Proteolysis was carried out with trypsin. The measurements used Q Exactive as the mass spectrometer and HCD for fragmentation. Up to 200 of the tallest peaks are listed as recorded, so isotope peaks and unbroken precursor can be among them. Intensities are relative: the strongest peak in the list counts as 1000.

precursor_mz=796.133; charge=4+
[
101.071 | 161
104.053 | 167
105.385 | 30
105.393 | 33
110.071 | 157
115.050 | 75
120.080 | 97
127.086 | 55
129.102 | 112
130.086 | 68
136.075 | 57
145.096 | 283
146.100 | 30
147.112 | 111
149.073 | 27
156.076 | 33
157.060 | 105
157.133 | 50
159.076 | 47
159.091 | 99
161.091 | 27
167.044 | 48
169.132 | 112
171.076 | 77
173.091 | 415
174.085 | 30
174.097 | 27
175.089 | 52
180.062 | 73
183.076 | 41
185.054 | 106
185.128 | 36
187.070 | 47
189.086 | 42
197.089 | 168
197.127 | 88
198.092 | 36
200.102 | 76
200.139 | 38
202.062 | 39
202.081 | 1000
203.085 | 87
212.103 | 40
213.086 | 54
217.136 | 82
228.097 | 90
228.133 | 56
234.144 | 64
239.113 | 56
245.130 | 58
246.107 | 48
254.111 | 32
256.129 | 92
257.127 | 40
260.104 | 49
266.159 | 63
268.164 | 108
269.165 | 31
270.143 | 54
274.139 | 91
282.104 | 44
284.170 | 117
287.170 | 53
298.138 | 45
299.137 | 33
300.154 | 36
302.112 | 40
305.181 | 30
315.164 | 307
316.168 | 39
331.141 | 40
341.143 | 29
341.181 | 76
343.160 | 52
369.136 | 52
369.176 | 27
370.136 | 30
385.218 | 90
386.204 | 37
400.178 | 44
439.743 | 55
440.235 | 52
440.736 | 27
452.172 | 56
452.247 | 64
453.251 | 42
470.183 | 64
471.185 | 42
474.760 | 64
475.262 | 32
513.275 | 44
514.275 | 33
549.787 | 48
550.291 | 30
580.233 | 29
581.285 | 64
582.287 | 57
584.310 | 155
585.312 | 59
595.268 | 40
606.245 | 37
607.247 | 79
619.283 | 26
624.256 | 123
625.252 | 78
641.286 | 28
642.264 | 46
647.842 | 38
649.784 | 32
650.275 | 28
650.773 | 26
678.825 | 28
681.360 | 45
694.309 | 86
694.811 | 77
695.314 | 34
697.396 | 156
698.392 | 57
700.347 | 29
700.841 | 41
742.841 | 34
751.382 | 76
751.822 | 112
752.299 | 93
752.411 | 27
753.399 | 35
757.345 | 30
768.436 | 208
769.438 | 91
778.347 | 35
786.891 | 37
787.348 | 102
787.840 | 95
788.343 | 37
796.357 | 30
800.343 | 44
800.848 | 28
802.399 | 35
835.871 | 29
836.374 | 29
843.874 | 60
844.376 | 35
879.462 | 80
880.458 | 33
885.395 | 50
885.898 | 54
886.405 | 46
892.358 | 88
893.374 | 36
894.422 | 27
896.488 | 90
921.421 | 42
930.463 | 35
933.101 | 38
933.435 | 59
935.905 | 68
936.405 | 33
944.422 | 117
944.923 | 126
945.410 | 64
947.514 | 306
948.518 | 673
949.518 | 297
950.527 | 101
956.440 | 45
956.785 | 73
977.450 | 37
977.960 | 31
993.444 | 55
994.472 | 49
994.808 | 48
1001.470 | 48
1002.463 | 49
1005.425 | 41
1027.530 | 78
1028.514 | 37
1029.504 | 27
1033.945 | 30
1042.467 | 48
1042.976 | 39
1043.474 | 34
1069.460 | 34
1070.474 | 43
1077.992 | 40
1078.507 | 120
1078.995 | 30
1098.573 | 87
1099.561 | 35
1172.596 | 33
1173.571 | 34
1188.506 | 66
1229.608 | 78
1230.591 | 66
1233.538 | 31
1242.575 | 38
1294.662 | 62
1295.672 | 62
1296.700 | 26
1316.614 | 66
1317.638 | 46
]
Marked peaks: y1 at 147.11, y2 at 284.17, y3 at 385.22, y4 at 513.28, y5 at 584.31, y6 at 697.40, y7 at 768.44, y8 at 896.49, y9 at 1027.53, y10 at 1098.57, y10²⁺ at 549.79, y12²⁺ at 647.84, y20³⁺ at 751.38, b2 at 202.08, b3 at 315.16, b4 at 386.20, b17²⁺ at 944.42, b20²⁺ at 1077.99, b26³⁺ at 933.10, y1-H2O at 129.10, y1-NH3 at 130.09, y2-H2O at 266.16, y8-NH3 at 879.46, y8-H2O²⁺ at 439.74, y8-NH3²⁺ at 440.24, b2-NH3 at 185.05, b3-NH3 at 298.14, b4-NH3 at 369.18, b17-NH3²⁺ at 935.91, a2 at 174.09, a3 at 287.17, PVA internal at 268.16, LAD internal at 300.15, AMQ internal at 331.14, Q immonium at 101.07, M immonium at 104.05, H immonium at 110.07, F immonium at 120.08, b2+i at 203.09, PVA internal+i at 269.17, b3+i at 316.17, y8-NH3²⁺+i at 440.74, y10²⁺+i at 550.29, y5+i at 585.31, y7+i at 769.44, y8-NH3+i at 880.46, b26³⁺+i at 933.44, b17-NH3²⁺+i at 936.41, b17²⁺+i at 944.92
Possible peptides:
  SNLADAQTETTHRFEADPVAMQALAQTHK (secure, 99%)
Matched intensity: 34% | Cleavages seen: 15 of 28 | Neutral mass: 3180.503 Da | Order taken from the database: S1-N2, D5-E9, T10-D17, P18-V19